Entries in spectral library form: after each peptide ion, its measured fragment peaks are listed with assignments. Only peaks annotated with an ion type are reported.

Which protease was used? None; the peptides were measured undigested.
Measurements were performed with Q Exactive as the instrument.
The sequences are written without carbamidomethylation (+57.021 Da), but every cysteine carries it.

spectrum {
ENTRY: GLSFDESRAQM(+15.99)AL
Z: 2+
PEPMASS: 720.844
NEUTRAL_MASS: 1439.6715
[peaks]
1270.575 325 = y11
1238.544 76 = b11
1206.578 381 = y11-CH4SO
1183.543 276 = y10
1119.547 348 = y10-CH4SO
1091.511 464 = b10
1063.519 255 = a10
1036.474 999 = y9
1019.450 93 = y9-NH3
972.474 515 = y9-CH4SO
963.451 203 = b9
935.460 159 = a9
921.449 314 = y8
892.419 233 = b8
857.445 268 = y8-CH4SO
792.406 392 = y7
728.408 267 = y7-CH4SO
705.367 70 = y6
473.228 54 = b9-H2O^2
460.224 56 = y4-H2O
387.202 71 = b4-H2O
350.174 178 = y3
350.134 224 = int SFD
332.164 63 = y3-H2O
263.103 65 = int FD
258.145 583 = b3
245.077 50 = int DE
240.134 336 = b3-H2O
235.108 212 = int SF
219.079 170 = int M(+15.99)A
217.082 41 = int ES
207.113 614 = int SF-CO
203.139 181 = y2
191.085 198 = int M(+15.99)A-CO
171.113 487 = b2
143.118 821 = a2
}
Confidence in the match: 99%

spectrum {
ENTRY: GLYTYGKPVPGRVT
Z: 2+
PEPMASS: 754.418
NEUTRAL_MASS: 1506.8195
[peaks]
1337.716 34 = y12
1174.657 103 = y11
1073.612 196 = y10
979.523 13 = b9
910.548 377 = y9
853.527 72 = y8
745.414 13 = p-H2O^2
725.431 999 = y7
707.421 18 = y7-H2O
669.364 36 = y12^2
660.858 12 = y12-NH3^2
655.308 14 = b6
645.355 17 = b12^2
637.298 46 = b6-H2O
628.378 35 = y6
606.373 18 = int PVPGRV
598.289 19 = b5
587.832 42 = y11^2
580.278 45 = b5-H2O
570.292 18 = a5
537.311 11 = y10^2
529.310 312 = y5
512.284 29 = y5-NH3
507.306 13 = int PVPGR
485.205 12 = int YTYG
450.236 12 = int TYGK
435.224 125 = b4
432.257 13 = y4
427.268 33 = y8^2
417.213 136 = b4-H2O
407.229 19 = a4
349.188 67 = int YGK
334.176 95 = b3
322.140 16 = int TYG
311.183 34 = int PGR
304.130 11 = int TYG-H2O
265.119 89 = int YT
247.108 53 = int YT-H2O
237.124 64 = int YT-CO
197.129 13 = int PV
186.124 108 = int GK
171.113 19 = b2
143.118 58 = a2
}
Confidence in the match: 99%

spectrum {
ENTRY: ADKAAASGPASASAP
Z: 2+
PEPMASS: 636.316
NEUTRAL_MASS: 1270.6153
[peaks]
1156.560 560 = b14
1085.526 195 = b13
1067.512 654 = b13-H2O
840.420 620 = b10
672.331 669 = b8
615.308 656 = b7
597.300 400 = b7-H2O
534.261 225 = b13-H2O^2
528.278 572 = b6
464.231 218 = b11^2
457.241 689 = b5
455.224 449 = b11-H2O^2
368.193 243 = b4-H2O
315.166 163 = b3
313.150 166 = int ASGP
297.156 148 = b3-H2O
256.129 146 = y3-H2O
226.119 211 = int GPA
187.108 999 = y2
159.077 222 = a2
}
Confidence in the match: 99%

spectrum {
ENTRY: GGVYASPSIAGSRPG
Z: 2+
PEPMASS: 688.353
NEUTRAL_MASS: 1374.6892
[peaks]
1162.591 110 = y12
999.522 447 = y11
981.505 30 = y11-H2O
928.485 642 = y10
841.454 999 = y9
823.445 23 = y9-H2O
744.401 102 = y8
679.352 19 = p-H2O^2
657.367 82 = y7
544.285 183 = y6
517.240 49 = b6-H2O
473.249 119 = y5
455.741 27 = y10-H2O^2
377.182 50 = b4
349.187 67 = a4
322.140 26 = int YAS
256.129 28 = int ASP
235.108 59 = int YA
214.118 133 = b3
207.113 23 = int YA-CO
185.092 26 = int SP
157.097 18 = int GV
}
Confidence in the match: 99%

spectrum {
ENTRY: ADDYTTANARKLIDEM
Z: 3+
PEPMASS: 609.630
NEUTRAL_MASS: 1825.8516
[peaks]
1160.611 311 = y10
1089.576 282 = y9
1072.557 94 = y9-NH3
878.411 103 = y15^2
869.907 106 = y15-NH3^2
820.904 506 = y14^2
763.387 333 = y13^2
681.856 999 = y12^2
631.334 428 = y11^2
580.809 93 = y10^2
394.128 87 = y3
302.098 590 = b3
279.098 209 = y2
261.090 215 = y2-H2O
187.071 803 = b2
159.077 442 = a2
150.059 95 = y1
}
Confidence in the match: 90%